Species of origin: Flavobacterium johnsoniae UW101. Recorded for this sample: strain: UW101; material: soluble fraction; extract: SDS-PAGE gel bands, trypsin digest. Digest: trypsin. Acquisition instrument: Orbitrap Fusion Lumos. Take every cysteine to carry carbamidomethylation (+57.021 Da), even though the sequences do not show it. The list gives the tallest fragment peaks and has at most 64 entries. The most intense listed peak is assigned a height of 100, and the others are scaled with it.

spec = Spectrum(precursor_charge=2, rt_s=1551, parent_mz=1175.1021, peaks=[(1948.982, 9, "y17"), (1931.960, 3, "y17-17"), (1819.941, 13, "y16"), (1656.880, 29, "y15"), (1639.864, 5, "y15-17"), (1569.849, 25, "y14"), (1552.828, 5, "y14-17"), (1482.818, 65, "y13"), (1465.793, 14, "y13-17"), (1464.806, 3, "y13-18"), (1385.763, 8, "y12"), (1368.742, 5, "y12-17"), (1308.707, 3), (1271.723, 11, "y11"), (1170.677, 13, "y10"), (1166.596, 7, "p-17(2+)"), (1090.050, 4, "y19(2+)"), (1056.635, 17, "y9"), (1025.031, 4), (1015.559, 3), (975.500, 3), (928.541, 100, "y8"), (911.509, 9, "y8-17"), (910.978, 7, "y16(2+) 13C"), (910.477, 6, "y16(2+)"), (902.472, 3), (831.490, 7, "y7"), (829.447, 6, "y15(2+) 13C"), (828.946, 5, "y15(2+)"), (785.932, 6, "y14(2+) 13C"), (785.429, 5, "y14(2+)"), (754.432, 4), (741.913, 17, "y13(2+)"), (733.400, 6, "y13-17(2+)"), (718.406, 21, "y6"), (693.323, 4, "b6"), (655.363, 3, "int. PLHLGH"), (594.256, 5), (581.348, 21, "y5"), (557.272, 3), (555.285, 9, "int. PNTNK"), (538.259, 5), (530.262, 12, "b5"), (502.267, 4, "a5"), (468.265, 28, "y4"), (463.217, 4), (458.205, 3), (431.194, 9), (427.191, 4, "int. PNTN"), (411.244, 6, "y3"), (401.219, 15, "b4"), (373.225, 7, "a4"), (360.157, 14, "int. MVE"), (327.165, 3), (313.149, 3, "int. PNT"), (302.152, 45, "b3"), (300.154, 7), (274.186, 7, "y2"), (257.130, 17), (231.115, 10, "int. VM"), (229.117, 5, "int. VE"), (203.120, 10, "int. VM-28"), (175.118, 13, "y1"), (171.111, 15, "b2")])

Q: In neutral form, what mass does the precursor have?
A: M = (m/z − 1.00728) × 2 = 2348.190 Da.

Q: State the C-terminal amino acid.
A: Arginine (R).

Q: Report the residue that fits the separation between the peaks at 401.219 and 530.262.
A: For a gap of 129.043, the match is glutamate (E), with residue mass 129.043.

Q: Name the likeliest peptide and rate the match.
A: AVMVEYSSPNTNKPLHLGHVR, probability 0.99